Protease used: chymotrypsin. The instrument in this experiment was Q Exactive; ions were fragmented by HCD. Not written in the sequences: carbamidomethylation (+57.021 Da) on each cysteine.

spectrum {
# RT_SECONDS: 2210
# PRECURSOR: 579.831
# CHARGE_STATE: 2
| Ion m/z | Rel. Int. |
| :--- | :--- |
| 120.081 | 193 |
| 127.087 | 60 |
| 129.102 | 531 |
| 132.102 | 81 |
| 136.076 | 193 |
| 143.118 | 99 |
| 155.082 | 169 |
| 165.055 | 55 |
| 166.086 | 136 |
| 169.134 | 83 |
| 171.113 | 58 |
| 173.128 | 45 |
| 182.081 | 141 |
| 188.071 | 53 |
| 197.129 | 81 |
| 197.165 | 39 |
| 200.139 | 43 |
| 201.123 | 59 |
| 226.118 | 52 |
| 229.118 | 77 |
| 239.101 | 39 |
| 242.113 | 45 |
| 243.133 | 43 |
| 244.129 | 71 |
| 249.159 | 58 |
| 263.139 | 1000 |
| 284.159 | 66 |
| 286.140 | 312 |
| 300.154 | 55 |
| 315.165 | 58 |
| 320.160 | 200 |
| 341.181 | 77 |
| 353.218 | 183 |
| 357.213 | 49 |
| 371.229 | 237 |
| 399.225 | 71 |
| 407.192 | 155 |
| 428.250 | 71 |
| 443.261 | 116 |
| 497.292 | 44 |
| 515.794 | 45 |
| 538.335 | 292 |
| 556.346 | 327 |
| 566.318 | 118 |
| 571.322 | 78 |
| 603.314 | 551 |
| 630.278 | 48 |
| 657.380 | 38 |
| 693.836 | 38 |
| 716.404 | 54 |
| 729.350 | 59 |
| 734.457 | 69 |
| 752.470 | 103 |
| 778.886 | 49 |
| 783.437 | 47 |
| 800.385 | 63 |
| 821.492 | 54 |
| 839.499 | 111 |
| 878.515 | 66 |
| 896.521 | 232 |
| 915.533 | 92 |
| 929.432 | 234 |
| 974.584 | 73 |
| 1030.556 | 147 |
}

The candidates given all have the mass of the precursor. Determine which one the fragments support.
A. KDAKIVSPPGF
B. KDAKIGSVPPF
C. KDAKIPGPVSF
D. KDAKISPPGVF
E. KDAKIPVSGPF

E fits best. The number of matched b and y ions is 12 for A, 12 for B, 10 for C, 10 for D and 16 for E.

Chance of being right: 99%
Assignments: y1 166.086, y2 263.139, y3 320.160, y4 407.192, y6 603.314, y7 716.404, y9 915.533, y10 1030.556, b2 244.129, b3 315.165, b4 443.261, b5 556.346, b7 752.470, b8 839.499, b9 896.521, b10^2 497.292, b2-H2O 226.118, b5-H2O 538.335, b7-H2O 734.457, b8-H2O 821.492, b9-H2O 878.515, prec-NH3^2 571.322, internal GP-CO 127.087, internal GP 155.082, internal PV-CO 169.134, internal PV 197.129, internal AK 200.139, internal SGP 242.113, internal PVS 284.159, internal PVSG 341.181, internal DAKI 428.250, immonium F 120.081